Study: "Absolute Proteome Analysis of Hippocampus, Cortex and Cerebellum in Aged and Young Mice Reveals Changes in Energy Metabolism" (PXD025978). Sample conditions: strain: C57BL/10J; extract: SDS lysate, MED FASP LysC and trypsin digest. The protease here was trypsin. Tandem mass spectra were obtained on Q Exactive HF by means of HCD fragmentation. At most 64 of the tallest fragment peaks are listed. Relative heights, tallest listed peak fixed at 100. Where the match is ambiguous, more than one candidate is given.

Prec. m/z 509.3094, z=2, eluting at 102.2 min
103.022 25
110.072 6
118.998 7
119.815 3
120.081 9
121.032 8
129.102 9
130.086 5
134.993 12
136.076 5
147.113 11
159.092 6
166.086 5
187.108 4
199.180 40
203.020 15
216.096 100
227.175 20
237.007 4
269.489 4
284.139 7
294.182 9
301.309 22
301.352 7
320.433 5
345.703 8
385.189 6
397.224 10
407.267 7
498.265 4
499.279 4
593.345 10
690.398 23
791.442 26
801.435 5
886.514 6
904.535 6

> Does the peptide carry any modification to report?
None to report.

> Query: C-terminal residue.
That is lysine (K).

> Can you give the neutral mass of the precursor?
That works out to 1016.604 Da: (m/z − 1.00728) × 2.

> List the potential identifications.
ILTPWLFK (very strong, 99%)

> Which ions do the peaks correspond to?
* 120.081 = imm F
* 129.102 = y1-H2O
* 130.086 = y1-NH3
* 147.113 = y1
* 159.092 = imm W
* 199.180 = a2
* 227.175 = b2
* 284.139 = int(PW)
* 294.182 = y2
* 345.703 = y5(2+)
* 385.189 = int(TPW)
* 397.224 = int(PWL)
* 407.267 = y3
* 593.345 = y4
* 690.398 = y5
* 791.442 = y6
* 886.514 = y7-H2O
* 904.535 = y7